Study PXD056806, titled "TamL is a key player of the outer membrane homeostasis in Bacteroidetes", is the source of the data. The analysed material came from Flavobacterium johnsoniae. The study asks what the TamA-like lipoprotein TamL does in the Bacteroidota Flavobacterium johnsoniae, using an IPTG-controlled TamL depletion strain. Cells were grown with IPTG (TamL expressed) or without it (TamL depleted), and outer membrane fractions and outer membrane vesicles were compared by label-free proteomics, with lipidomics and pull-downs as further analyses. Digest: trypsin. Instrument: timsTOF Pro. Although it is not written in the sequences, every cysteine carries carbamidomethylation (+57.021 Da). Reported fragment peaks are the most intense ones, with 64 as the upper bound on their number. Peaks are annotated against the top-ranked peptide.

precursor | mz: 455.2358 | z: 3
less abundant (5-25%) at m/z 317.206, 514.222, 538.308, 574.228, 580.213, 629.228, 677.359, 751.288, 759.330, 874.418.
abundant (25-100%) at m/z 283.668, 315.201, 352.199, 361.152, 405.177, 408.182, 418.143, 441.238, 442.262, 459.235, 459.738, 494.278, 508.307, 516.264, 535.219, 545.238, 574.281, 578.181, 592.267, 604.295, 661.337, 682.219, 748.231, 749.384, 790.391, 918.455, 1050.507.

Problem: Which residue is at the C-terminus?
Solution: That is lysine (K).

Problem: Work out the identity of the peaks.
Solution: {"315.201": "y(3)", "441.238": "b(3)", "459.738": "b(8)^2", "604.295": "b(4)", "661.337": "y(7)", "790.391": "b(6)", "918.455": "b(8)"}

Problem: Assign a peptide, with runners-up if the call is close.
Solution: RFHYVSAGMPAK
Match probability: 0.99

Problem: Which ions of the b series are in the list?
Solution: b3, b4, b6 and b8.

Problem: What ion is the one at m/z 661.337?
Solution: That peak, m/z 661.337, is y(7): the last 7 residues (SAGMPAK), charge 1+.